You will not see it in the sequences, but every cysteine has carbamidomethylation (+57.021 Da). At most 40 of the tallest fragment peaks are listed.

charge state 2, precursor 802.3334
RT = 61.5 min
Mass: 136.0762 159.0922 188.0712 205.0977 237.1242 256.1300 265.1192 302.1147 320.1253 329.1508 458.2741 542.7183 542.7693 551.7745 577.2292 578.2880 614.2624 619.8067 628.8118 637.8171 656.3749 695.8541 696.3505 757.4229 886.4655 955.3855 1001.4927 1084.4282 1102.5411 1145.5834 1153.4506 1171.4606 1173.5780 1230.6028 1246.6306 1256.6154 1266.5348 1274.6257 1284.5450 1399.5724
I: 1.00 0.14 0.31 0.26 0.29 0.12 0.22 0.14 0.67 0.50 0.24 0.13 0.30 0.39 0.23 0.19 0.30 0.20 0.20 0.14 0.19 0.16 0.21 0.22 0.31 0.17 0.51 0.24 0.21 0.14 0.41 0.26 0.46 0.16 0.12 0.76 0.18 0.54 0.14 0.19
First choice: M[Oxidation]VEHTPDEESIDW
Estimated probability: 0.98
Modified residues: oxidation on M1
Molecular formula: C68H98N16O27S
Calculated mass: 1602.6508 Da
Precursor error: +0.9 ppm
Matched intensity: 30%
Backbone bonds with an ion: 6 of 12
Protein match: Vesicular integral-membrane protein VIP36 (LMAN2, Q12907)
Protein positions: 277-289
Neutral mass: 1602.652 Da
Residues the ladder does not order: M1-T5, P6-E8
Matched peaks: 205.10 = y(1) | 320.13 = y(2) | 614.26 = b(5) | 955.39 = b(8) | 1084.43 = b(9) | 542.72 = b(9)^2 | 1171.46 = b(10) | 1284.55 = b(11) | 1399.57 = b(12) | 302.11 = y(2)-H2O | 1153.45 = b(10)-H2O | 577.23 = b(10)-H2O^2 | 1266.53 = b(11)-H2O | 159.09 = immonium W

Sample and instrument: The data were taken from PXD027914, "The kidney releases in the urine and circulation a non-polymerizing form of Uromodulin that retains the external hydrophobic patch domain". The sample was sourced from Homo sapiens. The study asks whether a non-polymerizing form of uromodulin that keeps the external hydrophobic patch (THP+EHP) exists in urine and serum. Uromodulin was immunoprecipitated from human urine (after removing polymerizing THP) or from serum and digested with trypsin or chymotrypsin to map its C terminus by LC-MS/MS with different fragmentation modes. Recorded for this sample: method: Orbitrap Fusion Lumos, chymotrypsin digest, EThcD. Protein cleavage by chymotrypsin. The fragmentation method was HCD.